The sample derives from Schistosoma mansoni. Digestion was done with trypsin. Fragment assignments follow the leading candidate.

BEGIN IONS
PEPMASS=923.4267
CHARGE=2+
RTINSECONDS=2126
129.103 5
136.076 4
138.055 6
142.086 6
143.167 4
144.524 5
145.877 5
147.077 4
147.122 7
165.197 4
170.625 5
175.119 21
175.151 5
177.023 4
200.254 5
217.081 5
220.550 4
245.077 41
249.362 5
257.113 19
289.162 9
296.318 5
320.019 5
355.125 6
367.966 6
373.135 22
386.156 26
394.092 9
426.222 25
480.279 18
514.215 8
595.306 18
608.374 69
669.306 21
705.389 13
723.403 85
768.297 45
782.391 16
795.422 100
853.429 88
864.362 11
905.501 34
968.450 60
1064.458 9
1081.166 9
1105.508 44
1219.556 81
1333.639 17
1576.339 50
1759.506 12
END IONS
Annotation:
  142.086 b1
  175.119 y1
  257.113 b2
  289.162 y2
  355.125 internal DEQ-H2O
  373.135 internal DEQ
  386.156 b3
  426.222 y3
  514.215 b4
  669.306 y5
  782.391 y6
  853.429 y7
  968.450 y8
  1064.458 b9
  1105.508 y9
  1219.556 y10
Proposed sequence: (ac)-VDEQLNHDALNEHNR (99%)
Modifications: acetylation on the N-terminus; Elemental formula: C75H116N26O29; Intensity explained: 42%; Measured neutral mass: 1844.839 Da